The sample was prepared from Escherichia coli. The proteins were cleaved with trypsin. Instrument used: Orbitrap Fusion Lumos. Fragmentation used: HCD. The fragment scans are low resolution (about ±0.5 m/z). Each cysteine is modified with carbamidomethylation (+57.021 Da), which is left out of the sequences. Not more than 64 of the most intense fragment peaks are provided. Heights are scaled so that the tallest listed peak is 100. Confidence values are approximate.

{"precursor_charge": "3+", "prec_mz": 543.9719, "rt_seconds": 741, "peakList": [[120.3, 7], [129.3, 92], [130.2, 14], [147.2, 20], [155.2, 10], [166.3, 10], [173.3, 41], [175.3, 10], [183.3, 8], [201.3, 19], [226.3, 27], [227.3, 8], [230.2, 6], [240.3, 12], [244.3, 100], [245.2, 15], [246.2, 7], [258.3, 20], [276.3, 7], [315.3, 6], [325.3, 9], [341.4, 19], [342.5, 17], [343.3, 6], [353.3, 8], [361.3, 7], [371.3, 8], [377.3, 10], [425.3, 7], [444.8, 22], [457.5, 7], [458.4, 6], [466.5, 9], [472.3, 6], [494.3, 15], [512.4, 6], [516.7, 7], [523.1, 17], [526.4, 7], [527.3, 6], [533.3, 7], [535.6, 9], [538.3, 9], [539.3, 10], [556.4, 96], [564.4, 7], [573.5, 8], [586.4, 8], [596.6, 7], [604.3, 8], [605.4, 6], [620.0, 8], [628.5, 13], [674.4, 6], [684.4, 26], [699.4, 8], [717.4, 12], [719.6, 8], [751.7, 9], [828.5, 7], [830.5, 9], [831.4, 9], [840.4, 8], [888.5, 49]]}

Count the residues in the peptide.
Its length is 15 residues.

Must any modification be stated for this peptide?
Yes - oxidation on M5.

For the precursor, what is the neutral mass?
1628.894 Da, the result of (m/z minus 1.00728) times 3.

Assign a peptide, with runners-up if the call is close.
{"KAAAM(ox)ANKELQTIPK": "99%"}

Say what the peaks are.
[(147.2, "y1 +K"), (244.3, "y2 +P"), (586.4, "y5 +QTI"), (699.4, "y6 +L"), (828.5, "y7 +E"), (751.7, "y14^2+"), (674.4, "b7"), (466.5, "b9^2+ +KE"), (523.1, "b10^2+ +L"), (129.3, "y1-18"), (226.3, "y2-18"), (183.3, "b2-17"), (325.3, "b4-17"), (628.5, "b12-18^2+"), (538.3, "parent-18^3+")]

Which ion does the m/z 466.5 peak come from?
At m/z 466.5 the ion is b9^2+, which denotes the first 9 residues (KAAAMANKE), charge 2+.

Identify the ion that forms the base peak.
The ion y2 accounts for m/z 244.3: the last 2 residues (PK), charge 1+.

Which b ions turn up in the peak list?
b7, b9 and b10.